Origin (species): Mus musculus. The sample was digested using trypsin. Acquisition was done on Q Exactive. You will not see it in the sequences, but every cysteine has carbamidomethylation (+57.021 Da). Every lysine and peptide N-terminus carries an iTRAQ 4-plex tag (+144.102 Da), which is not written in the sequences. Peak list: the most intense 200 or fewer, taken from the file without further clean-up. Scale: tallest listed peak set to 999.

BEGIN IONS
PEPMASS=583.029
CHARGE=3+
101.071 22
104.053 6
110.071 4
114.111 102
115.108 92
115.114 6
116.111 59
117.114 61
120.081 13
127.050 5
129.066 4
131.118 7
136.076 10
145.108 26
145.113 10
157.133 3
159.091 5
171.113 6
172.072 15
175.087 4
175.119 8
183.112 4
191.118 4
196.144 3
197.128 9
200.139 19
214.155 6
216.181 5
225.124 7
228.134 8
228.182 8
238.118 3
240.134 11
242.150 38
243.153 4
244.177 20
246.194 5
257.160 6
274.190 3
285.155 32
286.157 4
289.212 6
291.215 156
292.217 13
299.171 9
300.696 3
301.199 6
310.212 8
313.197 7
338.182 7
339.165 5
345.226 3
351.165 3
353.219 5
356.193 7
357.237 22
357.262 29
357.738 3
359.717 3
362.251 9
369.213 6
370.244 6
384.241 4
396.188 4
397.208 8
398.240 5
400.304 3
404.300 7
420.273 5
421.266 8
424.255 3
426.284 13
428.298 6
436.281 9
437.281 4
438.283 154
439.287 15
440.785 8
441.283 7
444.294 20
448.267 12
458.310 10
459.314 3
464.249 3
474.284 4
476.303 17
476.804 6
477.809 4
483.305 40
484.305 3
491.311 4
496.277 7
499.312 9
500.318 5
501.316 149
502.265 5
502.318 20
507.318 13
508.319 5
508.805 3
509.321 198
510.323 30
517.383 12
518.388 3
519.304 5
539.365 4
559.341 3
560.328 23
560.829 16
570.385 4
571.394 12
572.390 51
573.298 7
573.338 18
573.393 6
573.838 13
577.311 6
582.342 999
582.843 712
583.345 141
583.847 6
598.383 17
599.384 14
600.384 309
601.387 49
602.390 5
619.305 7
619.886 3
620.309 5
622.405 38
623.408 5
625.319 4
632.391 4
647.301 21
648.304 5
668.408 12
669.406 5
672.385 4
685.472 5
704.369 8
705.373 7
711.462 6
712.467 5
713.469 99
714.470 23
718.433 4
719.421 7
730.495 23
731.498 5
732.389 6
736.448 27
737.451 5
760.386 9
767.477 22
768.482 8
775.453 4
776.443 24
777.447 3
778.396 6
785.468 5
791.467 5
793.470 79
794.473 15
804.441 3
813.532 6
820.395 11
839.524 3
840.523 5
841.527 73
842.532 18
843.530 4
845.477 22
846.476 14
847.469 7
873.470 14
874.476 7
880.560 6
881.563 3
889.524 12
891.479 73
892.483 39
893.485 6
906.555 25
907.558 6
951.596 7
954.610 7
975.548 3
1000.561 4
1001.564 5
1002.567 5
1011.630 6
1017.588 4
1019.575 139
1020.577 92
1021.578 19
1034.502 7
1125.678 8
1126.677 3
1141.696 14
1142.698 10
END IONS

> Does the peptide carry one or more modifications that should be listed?
No reportable modification.

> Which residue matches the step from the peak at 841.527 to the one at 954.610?
Spacing 113.083 -> leucine or isoleucine (L/I), residue mass 113.084.

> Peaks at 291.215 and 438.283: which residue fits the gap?
Between the peaks lies a gap of 147.068, matching phenylalanine (F), for which the residue mass is 147.068.

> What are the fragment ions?
m/z 291.215: y1 +K
m/z 438.283: y2 +F
m/z 509.321: y3 +A
m/z 622.405: y4 +I
m/z 736.448: y5 +N
m/z 793.470: y6 +G
m/z 906.555: y7 +L
m/z 244.177: b1 +V
m/z 357.262: b2 +I
m/z 444.294: b3 +S
m/z 501.316: b4 +G
m/z 600.384: b5 +V
m/z 713.469: b6 +L
m/z 841.527: b7 +Q
m/z 954.610: b8 +L
m/z 1011.630: b9 +G
m/z 1125.678: b10 +N
m/z 274.190: y1-NH3
m/z 420.273: y2-H2O
m/z 491.311: y3-H2O
m/z 719.421: y5-NH3
m/z 776.443: y6-NH3
m/z 889.524: y7-NH3
m/z 1017.588: y8-NH3
m/z 426.284: b3-H2O
m/z 483.305: b4-H2O
m/z 216.181: a1
m/z 572.390: a5
m/z 685.472: a6
m/z 813.532: a7
m/z 171.113: LG internal
m/z 172.072: GN internal
m/z 200.139: NI-CO internal
m/z 214.155: LQ-CO internal
m/z 228.134: NI internal
m/z 242.150: LQ internal
m/z 285.155: LGN internal
m/z 299.171: QLG internal
m/z 356.193: GNIA internal
m/z 398.240: GVLQ internal
m/z 101.071: immonium Q
m/z 120.081: immonium F
m/z 145.108: cleaved tag
m/z 114.111: reporter ion
m/z 115.108: reporter ion
m/z 115.114: reporter ion
m/z 116.111: reporter ion
m/z 117.114: reporter ion
m/z 243.153: LQ internal isotope
m/z 286.157: LGN internal isotope
m/z 292.217: y1 isotope
m/z 439.287: y2 isotope
m/z 484.305: b4-H2O isotope
m/z 502.318: b4 isotope
m/z 510.323: y3 isotope
m/z 573.393: a5 isotope
m/z 601.387: b5 isotope
m/z 602.390: b5 2nd isotope
m/z 623.408: y4 isotope
m/z 714.470: b6 isotope
m/z 737.451: y5 isotope
m/z 777.447: y6-NH3 isotope
m/z 794.473: y6 isotope
m/z 842.532: b7 isotope
m/z 843.530: b7 2nd isotope
m/z 907.558: y7 isotope
m/z 1126.677: b10 isotope

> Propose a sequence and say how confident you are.
VISGVLQLGNIAFK (99%)

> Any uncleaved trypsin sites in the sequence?
No, none.

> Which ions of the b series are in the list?
b1, b2, b3, b4, b5, b6, b7, b8, b9 and b10.

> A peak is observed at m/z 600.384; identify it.
m/z 600.384 is identified as b5, representing the first 5 residues (VISGV), charge 1+.